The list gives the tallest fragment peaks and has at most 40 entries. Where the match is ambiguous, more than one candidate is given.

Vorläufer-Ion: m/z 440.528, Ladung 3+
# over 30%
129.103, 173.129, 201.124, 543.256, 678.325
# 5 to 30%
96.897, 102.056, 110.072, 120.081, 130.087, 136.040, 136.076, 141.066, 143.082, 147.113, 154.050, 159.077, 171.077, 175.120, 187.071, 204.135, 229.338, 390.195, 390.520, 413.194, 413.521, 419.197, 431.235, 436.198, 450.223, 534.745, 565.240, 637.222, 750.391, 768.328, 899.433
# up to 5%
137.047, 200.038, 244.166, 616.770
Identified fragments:
- y1, 147.113
- y2, 204.135
- y7, 899.433
- y7 2+, 450.223
- y9 2+, 543.256
- y10 2+, 616.770
- y1-H2O, 129.103
- y1-NH3, 130.087
- y9-NH3 2+, 534.745
- b2-CH4SO, 171.077
- precursor-CH4SO 3+, 419.197
- imm(E), 102.056
- imm(F), 120.081
- imm(Y), 136.076
Candidates:
  SM(ox)GEYFRDNGK	99%
Chemical formula: C55H82N16O20S | Calculated mass: 1318.5612 Da | Cleavages seen: 5 of 10 | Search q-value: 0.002 | Taxon: Mus musculus | Cleavage: one end was not made by the enzyme | Residues the ladder does not order: G3-E4, Y5-N9

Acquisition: Taxonomy: Mus musculus. Proteins were cut into peptides with trypsin. Instrument: Q Exactive, HCD.